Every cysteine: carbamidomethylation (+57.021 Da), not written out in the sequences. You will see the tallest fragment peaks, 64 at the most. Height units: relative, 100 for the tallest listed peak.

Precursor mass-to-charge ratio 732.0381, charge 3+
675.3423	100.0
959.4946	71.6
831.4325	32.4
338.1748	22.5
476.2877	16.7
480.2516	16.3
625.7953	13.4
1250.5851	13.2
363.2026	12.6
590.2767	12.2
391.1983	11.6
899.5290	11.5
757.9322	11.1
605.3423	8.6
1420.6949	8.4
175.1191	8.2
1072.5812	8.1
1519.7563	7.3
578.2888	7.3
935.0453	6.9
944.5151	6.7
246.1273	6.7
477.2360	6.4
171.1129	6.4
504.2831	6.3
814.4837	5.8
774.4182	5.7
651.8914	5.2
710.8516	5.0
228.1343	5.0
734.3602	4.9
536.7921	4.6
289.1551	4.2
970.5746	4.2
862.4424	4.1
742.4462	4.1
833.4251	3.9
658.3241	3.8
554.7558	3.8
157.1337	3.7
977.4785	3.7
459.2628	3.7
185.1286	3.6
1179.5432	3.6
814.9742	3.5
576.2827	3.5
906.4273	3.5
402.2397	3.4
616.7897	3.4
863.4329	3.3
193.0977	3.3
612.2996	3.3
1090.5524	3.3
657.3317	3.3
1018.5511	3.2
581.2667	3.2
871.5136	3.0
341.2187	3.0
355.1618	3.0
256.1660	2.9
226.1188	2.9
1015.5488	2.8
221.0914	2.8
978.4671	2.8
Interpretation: CLN(+0.98)GLRETYAALGVPTGSASR
P(correct): 80%
Also possible: anything else (20%)
Ion assignments: internal AL-CO (157.1337), internal GL (171.1129), y1 (175.1191), internal AL (185.1286), a2 (246.1273), internal AAL (256.1660), y7++ (338.1748), internal ALGV (341.2187), b9++ (554.7558), y6 (578.2888), b10-H2O++ (581.2667), b10++ (590.2767), b11-H2O++ (616.7897), b11++ (625.7953), y7-H2O (657.3317), y7 (675.3423), b13++ (710.8516), y9 (831.4325), y10 (944.5151), y11 (1015.5488), b10 (1179.5432), b11 (1250.5851), b13 (1420.6949), b14 (1519.7563)

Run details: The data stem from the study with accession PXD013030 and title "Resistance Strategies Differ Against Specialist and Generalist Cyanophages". For digestion, trypsin was used. Spectra were recorded on Q Exactive using HCD fragmentation.